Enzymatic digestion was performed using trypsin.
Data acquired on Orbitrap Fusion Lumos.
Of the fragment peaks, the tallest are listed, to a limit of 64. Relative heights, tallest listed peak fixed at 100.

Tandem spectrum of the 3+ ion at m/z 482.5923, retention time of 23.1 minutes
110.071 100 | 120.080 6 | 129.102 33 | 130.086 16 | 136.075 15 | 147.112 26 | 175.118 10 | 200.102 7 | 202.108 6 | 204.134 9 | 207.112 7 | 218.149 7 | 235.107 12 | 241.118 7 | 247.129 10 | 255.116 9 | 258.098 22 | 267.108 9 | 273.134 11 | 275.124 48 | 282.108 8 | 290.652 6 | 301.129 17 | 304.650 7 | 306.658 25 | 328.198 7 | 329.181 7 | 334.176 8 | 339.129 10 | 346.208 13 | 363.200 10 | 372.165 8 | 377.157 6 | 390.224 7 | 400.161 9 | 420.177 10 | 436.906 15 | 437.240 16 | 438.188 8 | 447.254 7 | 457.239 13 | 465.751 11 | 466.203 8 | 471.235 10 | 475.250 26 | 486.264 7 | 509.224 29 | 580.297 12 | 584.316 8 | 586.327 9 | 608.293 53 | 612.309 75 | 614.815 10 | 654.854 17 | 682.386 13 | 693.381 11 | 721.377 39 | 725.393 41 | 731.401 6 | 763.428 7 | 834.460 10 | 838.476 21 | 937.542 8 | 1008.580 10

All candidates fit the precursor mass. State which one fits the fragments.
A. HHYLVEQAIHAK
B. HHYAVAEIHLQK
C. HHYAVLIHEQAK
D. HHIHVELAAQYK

C (HHYAVLIHEQAK). b and y ion matches: 8 for A, 12 for B, 23 for C and 5 for D.

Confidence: confident
Marked peaks: y1 147.11; y2 218.15; y3 346.21; y4 475.25; y5 612.31; y5(2+) 306.66; y6 725.39; y6(2+) 363.20; y7 838.48; y8 937.54; y9 1008.58; y10(2+) 586.33; y11(2+) 654.85; y11(3+) 436.91; b2 275.12; b3 438.19; b4 509.22; b4(2+) 255.12; b5 608.29; b5(2+) 304.65; b6 721.38; b7 834.46; b8(2+) 486.26; b10(2+) 614.82; y1-H2O 129.10; y1-NH3 130.09; y3-H2O 328.20; y3-NH3 329.18; y4-H2O 457.24; b3-H2O 420.18; a2 247.13; a5 580.30; a6 693.38; internal QA 200.10; internal YA-CO 207.11; internal YA 235.11; internal HE 267.11; internal HY-CO 273.13; internal HY 301.13; internal YAV 334.18; internal HYA 372.17; internal HEQA 466.20; internal HYAV 471.24; immonium H 110.07; immonium Y 136.08; y11(3+) isotope 437.24